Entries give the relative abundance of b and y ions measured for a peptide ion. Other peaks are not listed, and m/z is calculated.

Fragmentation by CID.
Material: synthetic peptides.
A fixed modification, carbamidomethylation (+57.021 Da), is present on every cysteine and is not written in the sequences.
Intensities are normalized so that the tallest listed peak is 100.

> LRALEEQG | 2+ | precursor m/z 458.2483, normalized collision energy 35
204.098|9.0% <y2>; 270.192|3.0% <b2>; 292.182|3.0% <b5++>; 333.140|8.0% <y3>; 341.230|9.0% <b3>
356.703|27.0% <b6++>; 420.732|100.0% <b7++>; 454.314|4.0% <b4>; 575.267|3.0% <y5>; 583.356|43.0% <b5>
646.304|2.0% <y6>; 712.399|29.0% <b6>

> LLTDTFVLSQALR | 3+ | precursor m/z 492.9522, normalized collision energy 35
175.119|20.7% <y1>; 227.175|3.4% <b2>; 244.153|3.4% <y4++>; 288.203|79.3% <y2>; 328.223|3.4% <b3>
344.211|41.4% <y6++>; 359.240|41.4% <y3>; 393.745|13.8% <y7++>; 443.250|100.0% <b4>; 467.279|6.9% <y8++>
487.299|27.6% <y4>; 574.331|65.5% <y5>; 575.317|17.2% <y10++>; 625.841|3.4% <y11++>; 682.383|3.4% <y12++>
687.415|24.1% <y6>; 691.366|3.4% <b6>; 790.435|6.9% <b7>

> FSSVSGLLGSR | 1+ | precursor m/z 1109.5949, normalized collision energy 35
319.172|10.0% <y3>; 432.257|30.0% <y4>; 508.240|5.0% <b5>; 545.341|20.0% <y5>; 565.262|8.0% <b6>
602.362|60.0% <y6>; 678.346|19.0% <b7>; 689.394|28.0% <y7>; 788.462|96.0% <y8>; 791.430|28.0% <b8>
848.451|16.0% <b9>; 875.495|100.0% <y9>; 935.483|12.0% <b10>; 962.527|28.0% <y10>

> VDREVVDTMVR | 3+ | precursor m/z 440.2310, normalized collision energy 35
175.119|4.0% <y1>; 215.103|7.0% <b2>; 253.641|11.0% <y4++>; 274.187|30.0% <y2>; 300.161|23.0% <b5++>
311.155|16.0% <y5++>; 349.695|79.0% <b6++>; 360.689|19.0% <y6++>; 371.204|3.0% <b3>; 405.228|32.0% <y3>
407.209|59.0% <b7++>; 410.223|1.0% <y7++>; 457.733|17.0% <b8++>; 500.246|16.0% <b4>; 506.276|39.0% <y4>
523.253|12.0% <b9++>; 552.795|6.0% <y9++>; 572.787|3.0% <b10++>; 599.315|91.0% <b5>; 610.309|10.0% <y10++>
621.302|100.0% <y5>; 698.383|30.0% <b6>; 720.371|9.0% <y6>; 813.410|6.0% <b7>; 914.458|2.0% <b8>

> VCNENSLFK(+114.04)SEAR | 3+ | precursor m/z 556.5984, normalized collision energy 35
175.119|2.0% <y1>; 231.619|3.0% <y4++>; 246.156|13.0% <y2>; 260.106|14.0% <b2>; 374.149|2.0% <b3>
375.199|7.0% <y3>; 426.222|26.0% <y6++>; 462.231|40.0% <y4>; 482.764|8.0% <y7++>; 503.192|6.0% <b4>
526.280|5.0% <y8++>; 583.302|9.0% <y9++>; 603.782|2.0% <b9++>; 617.235|2.0% <b5>; 647.823|12.0% <y10++>
704.369|100.0% <y5>; 711.820|3.0% <b11++>; 747.338|1.0% <b12++>; 784.860|26.0% <y12++>; 817.351|6.0% <b7>
851.437|22.0% <y6>; 964.521|4.0% <y7>; 1051.553|1.0% <y8>; 1165.596|1.0% <y9>

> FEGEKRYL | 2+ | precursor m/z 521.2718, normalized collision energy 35
277.118|29.0% <b2>; 290.184|6.0% <y4++>; 295.165|5.0% <y2>; 334.140|9.0% <b3>; 354.706|2.0% <y5++>
374.193|6.0% <b6++>; 383.216|100.0% <y6++>; 447.738|30.0% <y7++>; 451.266|18.0% <y3>; 455.725|41.0% <b7++>
463.182|10.0% <b4>; 579.361|40.0% <y4>; 591.277|1.0% <b5>; 708.404|7.0% <y5>; 747.378|9.0% <b6>
765.425|94.0% <y6>; 894.468|4.0% <y7>